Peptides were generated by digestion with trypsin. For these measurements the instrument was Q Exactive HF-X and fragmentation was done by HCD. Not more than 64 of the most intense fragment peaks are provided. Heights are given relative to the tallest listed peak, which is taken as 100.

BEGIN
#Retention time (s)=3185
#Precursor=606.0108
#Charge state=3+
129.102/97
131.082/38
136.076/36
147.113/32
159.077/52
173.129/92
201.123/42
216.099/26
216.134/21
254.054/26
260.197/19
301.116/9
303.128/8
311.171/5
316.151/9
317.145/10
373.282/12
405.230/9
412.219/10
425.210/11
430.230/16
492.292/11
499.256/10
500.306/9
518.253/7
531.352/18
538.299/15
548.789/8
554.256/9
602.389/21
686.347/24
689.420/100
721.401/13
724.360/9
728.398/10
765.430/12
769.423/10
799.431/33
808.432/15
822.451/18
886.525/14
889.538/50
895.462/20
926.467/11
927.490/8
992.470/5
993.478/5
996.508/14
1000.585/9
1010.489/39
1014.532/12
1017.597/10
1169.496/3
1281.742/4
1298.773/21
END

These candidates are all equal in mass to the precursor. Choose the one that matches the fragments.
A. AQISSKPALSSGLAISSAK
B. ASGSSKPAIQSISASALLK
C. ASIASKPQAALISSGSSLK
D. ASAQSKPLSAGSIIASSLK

Answer: B, ASGSSKPAIQSISASALLK. Counting the matched b and y ions gives 2 for A, 17 for B, 4 for C and 3 for D.

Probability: 0.99
What each peak is: y1-H2O at 129.102, a2 at 131.082, y1 at 147.113, b2 at 159.077, b3 at 216.099, int. SK at 216.134, y2 at 260.197, b4 at 303.128, int. SASA at 317.145, y3 at 373.282, b11-NH3 2+ at 499.256, b6 at 518.253, y5 at 531.352, y6 at 602.389, b8 at 686.347, y7 at 689.420, b9 at 799.431, y9 at 889.538, b10 at 927.490, b11-H2O at 996.508, b11 at 1014.532, y10 at 1017.597, y13-NH3 at 1281.742, y13 at 1298.773
Looks chimeric with: SLDSSAFQISR (2+), giving b2 at 201.123, b3 at 316.151, y6 at 721.401, y7 at 808.432, y8 at 895.462, y9 at 1010.489